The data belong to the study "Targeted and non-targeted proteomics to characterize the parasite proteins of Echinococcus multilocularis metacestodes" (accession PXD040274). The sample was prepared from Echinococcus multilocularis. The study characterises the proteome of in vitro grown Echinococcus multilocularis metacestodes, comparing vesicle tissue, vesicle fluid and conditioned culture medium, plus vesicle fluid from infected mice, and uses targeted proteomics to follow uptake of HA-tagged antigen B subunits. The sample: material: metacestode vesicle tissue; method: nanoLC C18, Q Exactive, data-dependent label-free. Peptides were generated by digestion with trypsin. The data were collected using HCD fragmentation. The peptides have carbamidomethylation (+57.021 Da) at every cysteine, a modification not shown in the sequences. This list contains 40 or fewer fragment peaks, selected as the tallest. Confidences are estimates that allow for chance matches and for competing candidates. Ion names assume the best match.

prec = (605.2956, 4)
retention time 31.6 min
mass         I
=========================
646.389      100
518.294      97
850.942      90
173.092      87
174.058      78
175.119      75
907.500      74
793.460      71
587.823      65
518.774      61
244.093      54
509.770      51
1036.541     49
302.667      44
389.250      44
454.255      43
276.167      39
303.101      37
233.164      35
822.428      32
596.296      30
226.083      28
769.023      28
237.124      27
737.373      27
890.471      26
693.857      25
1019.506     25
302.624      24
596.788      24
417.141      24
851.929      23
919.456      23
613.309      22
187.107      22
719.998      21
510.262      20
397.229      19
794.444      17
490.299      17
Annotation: y1 at 175.12; y9^2 at 587.82; y11^2 at 693.86; y12^2 at 737.37; y14^2 at 822.43; y15^2 at 850.94; y16^2 at 919.46; y16^3 at 613.31; y18^3 at 720.00; y19^3 at 769.02; a2 at 233.16
Best match: IFCCHGGLSPDLQTMEQIRR
Posterior probability: 0.90
Runners-up: n/a
Elemental formula: C101H164N32O31S3; Theoretical neutral mass: 2417.1402 Da; Explained intensity: 26%; Backbone bonds with an ion: 9 of 19; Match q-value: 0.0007; Source protein: Serine/threonine-protein phosphatase (EmuJ_000522800, A0A068Y706); Residues: 169-188; Protein's organism: Echinococcus multilocularis